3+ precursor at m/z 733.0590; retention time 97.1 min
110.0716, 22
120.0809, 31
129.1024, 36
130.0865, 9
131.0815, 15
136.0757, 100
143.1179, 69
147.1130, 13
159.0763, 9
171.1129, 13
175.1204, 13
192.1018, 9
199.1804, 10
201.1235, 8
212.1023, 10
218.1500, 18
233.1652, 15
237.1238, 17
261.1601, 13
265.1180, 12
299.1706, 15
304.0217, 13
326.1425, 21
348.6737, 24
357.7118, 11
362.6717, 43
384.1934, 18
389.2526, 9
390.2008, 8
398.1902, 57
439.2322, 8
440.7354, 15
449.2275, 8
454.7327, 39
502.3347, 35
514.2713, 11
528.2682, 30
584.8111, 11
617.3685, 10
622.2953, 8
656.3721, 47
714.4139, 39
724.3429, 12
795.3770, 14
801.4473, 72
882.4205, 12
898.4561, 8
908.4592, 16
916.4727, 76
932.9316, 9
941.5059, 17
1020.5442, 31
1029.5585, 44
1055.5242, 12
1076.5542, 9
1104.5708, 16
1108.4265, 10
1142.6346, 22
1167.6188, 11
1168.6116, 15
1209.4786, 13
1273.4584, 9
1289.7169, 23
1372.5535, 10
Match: SAKGENHAIFLLDSPDIITR
Reliability: 99%
PTMs: none
Elemental formula: C97H157N27O31
Calculated monoisotopic mass: 2196.1539 Da
Precursor error: +0.6 ppm
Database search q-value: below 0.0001
From protein: Tryptophan--tRNA ligase (trpS, A0AAI8QGE4)
Residues: 211-230
Organism: Helicobacter cinaedi
Measured neutral mass: 2196.155 Da
Order not shown by the fragments: S1-A2, K3-E5, N6-H7, I18-T19
Ion assignments:
175.1204	y1
389.2526	y3
502.3347	y4
617.3685	y5
714.4139	y6
357.7118	y6++
801.4473	y7
916.4727	y8
1029.5585	y9
1142.6346	y10
1289.7169	y11
159.0763	b2
237.1238	b5++
724.3429	b7
362.6717	b7++
795.3770	b8
398.1902	b8++
908.4592	b9
454.7327	b9++
1055.5242	b10
528.2682	b10++
1168.6116	b11
584.8111	b11++
898.4561	y8-H2O
131.0815	a2
233.1652	IF-CO internal
261.1601	IF internal
110.0716	imm(H)
120.0809	imm(F)

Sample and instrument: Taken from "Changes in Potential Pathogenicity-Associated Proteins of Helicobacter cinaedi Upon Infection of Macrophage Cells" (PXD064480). The origin of the sample is Helicobacter cinaedi CCUG 18818 = ATCC BAA-847. Proteome of Helicobacter cinaedi strain BAA-847 was profiled under standard culture conditions and after 24 h infection of M1-type macrophages derived from donor blood, to find proteins linked to pathogenicity and foam cell formation. Experimental condition: strain: ATCC BAA-847. The peptides result from digestion with trypsin. Measurements were performed with Q Exactive HF as the instrument.